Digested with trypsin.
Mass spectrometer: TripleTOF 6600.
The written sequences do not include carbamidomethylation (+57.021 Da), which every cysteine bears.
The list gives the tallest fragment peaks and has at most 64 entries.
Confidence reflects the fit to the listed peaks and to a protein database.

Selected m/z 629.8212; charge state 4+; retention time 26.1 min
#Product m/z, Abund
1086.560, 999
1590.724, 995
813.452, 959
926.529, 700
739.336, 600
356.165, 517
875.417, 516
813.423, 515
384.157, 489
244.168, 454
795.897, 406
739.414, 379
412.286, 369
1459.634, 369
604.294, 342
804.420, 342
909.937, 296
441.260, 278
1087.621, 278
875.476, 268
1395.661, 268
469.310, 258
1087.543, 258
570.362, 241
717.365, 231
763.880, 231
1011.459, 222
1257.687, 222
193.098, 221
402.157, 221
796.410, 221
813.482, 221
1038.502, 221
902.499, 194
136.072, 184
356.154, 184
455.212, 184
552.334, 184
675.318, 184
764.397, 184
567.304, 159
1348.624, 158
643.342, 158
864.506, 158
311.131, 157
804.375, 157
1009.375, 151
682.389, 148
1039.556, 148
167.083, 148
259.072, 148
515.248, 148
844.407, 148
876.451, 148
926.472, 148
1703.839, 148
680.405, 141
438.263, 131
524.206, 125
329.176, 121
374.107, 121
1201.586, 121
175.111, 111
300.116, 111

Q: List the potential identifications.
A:
1. KAVLGTQDIIEM[+15.9949]DPSYGYFKPK (99%)

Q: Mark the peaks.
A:
  1086.56 y9
  1590.72 y13
  813.45 b8
  926.53 b9
  739.34 y12 2+
  384.16 int YGY
  244.17 y2
  739.41 y6
  412.29 b4
  1459.63 y12-H2O
  909.94 y15 2+
  469.31 b5
  570.36 b6
  796.41 b8-NH3
  764.40 b14 2+
  1348.62 y11
  682.39 y5
  1703.84 y14
  680.41 b7-H2O
  1201.59 y10

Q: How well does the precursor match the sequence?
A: Compared with the calculated m/z (629.8240), the error amounts to -4.4 ppm.